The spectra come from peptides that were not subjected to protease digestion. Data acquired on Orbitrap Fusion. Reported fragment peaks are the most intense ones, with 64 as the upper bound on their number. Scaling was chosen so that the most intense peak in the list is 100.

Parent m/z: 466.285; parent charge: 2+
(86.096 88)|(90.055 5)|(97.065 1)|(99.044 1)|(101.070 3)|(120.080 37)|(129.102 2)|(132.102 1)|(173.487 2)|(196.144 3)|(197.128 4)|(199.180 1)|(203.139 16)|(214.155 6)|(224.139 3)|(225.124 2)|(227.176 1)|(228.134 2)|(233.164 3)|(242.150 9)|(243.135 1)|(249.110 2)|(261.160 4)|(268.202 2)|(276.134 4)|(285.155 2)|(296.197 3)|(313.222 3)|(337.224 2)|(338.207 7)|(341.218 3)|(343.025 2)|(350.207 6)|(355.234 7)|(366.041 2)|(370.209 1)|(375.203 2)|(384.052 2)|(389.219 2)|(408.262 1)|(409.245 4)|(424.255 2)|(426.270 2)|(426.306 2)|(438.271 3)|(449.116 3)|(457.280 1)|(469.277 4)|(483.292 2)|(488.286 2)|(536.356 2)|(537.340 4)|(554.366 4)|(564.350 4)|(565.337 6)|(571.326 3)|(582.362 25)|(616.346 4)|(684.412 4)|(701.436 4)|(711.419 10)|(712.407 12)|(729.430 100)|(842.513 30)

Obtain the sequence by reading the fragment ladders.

Precursor m/z 466.285 at 2+ works out to 930.555 Da neutral mass.

y-ion ladder, read starting at the C-terminus, from H2O plus a proton (19.018):
y1 90.055: +71.037 = A
y2 203.139: +113.084 = L/I
y3 350.207: +147.068 = F
Between the last y ion and the whole peptide (MH+): 581.36 = a stretch of undetermined residues

b series, read from the N-terminus, starting from a proton (1.007):
b2 242.150: +241.143 = a gap (could be L/I + Q, in either order)
b3 355.234: +113.084 = L/I
b4 426.270: +71.036 = A
b5 483.292: +57.022 = G
b6 582.362: +99.070 = V
b7 729.430: +147.068 = F
b8 842.513: +113.083 = L/I
Difference between MH+ less water and the last b ion: 71.04 = A

These singly charged ions give only part of the sequence: {241.143}LAGVFLA. Mass does not tell L from I, so L stands for either.

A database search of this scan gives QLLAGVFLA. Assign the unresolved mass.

QL weighs 241.143, for the gap of 241.143.
The peptide's calculated mass is 930.554 Da.

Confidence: 0.99
Ion assignments: 90.055 y1, 203.139 y2, 350.207 y3, 242.150 b2, 355.234 b3, 426.270 b4, 483.292 b5, 582.362 b6, 729.430 b7, 842.513 b8, 224.139 b2-H2O, 225.124 b2-NH3, 337.224 b3-H2O, 338.207 b3-NH3, 408.262 b4-H2O, 409.245 b4-NH3, 564.350 b6-H2O, 565.337 b6-NH3, 711.419 b7-H2O, 712.407 b7-NH3, 101.070 a1, 214.155 a2, 554.366 a6, 701.436 a7, 457.280 precursor-H2O^2, 199.180 LL-CO internal, 227.176 LL internal, 228.134 AGV internal, 233.164 FL-CO internal, 261.160 FL internal, 341.218 LAGV internal, 375.203 AGVF internal, 86.096 immonium L/I, 120.080 immonium F